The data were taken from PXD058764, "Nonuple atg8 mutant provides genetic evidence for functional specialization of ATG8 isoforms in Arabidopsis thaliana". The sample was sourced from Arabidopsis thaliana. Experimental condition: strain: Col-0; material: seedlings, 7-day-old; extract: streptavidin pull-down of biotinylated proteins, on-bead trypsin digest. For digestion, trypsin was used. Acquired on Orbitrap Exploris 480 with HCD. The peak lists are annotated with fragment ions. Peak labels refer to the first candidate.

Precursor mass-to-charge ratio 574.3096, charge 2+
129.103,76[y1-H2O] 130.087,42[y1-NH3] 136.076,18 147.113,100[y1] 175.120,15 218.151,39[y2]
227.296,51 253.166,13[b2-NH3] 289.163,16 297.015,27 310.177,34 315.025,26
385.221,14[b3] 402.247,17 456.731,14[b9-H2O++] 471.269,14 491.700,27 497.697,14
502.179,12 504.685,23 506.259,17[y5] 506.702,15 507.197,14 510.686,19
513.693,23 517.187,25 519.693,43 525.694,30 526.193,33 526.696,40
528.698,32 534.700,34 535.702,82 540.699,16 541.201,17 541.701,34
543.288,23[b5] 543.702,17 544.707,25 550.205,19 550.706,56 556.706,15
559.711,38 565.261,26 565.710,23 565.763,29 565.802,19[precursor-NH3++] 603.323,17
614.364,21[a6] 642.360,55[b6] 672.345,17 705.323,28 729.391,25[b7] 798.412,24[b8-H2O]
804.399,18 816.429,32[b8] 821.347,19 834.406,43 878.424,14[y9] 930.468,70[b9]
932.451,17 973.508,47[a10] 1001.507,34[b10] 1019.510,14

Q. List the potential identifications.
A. LRDSAVSSNAK
Posterior probability: 99%

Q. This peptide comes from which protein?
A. Calcyclin-binding protein (At1g30070, F4I4Q9), residues 38 to 48 (other genes whose proteins hold it: 3).

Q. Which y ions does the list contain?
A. y1, y2, y5 and y9.

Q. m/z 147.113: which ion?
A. Identity of m/z 147.113: y1 - the last residue (K), charge 1+.